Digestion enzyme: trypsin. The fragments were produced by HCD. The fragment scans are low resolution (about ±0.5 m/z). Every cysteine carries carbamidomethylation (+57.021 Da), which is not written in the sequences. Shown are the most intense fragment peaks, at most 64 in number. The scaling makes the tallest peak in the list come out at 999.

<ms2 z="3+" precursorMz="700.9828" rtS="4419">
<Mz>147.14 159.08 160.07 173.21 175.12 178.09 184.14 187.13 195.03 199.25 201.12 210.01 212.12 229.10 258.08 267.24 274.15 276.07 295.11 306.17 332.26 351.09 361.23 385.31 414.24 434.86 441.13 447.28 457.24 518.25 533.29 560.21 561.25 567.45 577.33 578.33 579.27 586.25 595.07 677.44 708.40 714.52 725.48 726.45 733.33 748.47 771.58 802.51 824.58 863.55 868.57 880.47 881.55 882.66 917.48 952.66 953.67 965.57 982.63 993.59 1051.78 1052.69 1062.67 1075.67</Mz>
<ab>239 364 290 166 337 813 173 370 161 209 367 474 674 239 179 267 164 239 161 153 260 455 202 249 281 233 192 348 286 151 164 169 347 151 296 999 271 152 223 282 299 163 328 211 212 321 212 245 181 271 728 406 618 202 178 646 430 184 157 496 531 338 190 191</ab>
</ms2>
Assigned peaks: 147.14: y1 | 332.26: y3 | 447.28: y4 | 578.33: y5 | 677.44: y6 | 748.47: y7 | 863.55: y8 | 295.11: b2 | 561.25: b4 | 708.40: b5 | 880.47: b7 | 993.59: b8 | 917.48: y9-NH3 | 267.24: a2 | 533.29: a4 | 965.57: a8 | 579.27: y5 isotope
Best candidate: FFEHFGDLSSADAVMN(+0.98)NAK (fairly confident, 90%); FFEHFGDLSSADAVMNN(+0.98)AK (doubtful, 10%)
Mods: deamidation on N16
Calculated mass: 2099.9259 Da
Bond coverage: 12 of 18
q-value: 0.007
Precursor neutral mass: 2099.927 Da